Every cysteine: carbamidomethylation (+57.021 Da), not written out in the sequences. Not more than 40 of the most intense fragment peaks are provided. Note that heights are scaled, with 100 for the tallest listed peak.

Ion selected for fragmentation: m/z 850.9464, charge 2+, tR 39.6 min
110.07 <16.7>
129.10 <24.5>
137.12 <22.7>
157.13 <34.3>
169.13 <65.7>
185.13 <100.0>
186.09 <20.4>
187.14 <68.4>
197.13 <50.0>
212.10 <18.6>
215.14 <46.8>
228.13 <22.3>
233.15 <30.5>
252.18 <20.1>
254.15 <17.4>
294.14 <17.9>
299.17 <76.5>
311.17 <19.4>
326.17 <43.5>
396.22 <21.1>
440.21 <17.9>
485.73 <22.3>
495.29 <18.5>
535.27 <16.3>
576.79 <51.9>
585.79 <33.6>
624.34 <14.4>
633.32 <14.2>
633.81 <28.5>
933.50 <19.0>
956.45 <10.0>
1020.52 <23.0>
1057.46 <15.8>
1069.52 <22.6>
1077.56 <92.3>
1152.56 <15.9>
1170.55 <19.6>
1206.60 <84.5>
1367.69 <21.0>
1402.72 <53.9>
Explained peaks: 233.15 -> y2 | 933.50 -> y8 | 1020.52 -> y9 | 1077.56 -> y10 | 1206.60 -> y11 | 1402.72 -> y13 | 185.13 -> b2 | 299.17 -> b3 | 396.22 -> b4 | 495.29 -> b5 | 624.34 -> b6 | 1367.69 -> b13 | 215.14 -> y2-H2O | 157.13 -> a2 | 169.13 -> int(PV-CO) | 186.09 -> int(AN) | 197.13 -> int(PV) | 212.10 -> int(NP) | 228.13 -> int(QV) | 311.17 -> int(NPV) | 326.17 -> int(PVE) | 440.21 -> int(NPVE)
Rank 1: IANPVEGSTDRQVTIT - 0.99
Modifications: none | Calculated monoisotopic mass: 1699.8741 Da | Error: +2.4 ppm | Matched intensity: 67% | Backbone bonds with an ion: 9 of 15 | Order taken from the database: I1-A2, T9-V13, I15-T16

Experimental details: This one is from Homo sapiens. Sample conditions: strain: MCF-7; material: cell lysate; method: SILAC, Q Exactive; silac pair: MCF-7 vs MCF-7 control. Fragment ions were generated by HCD.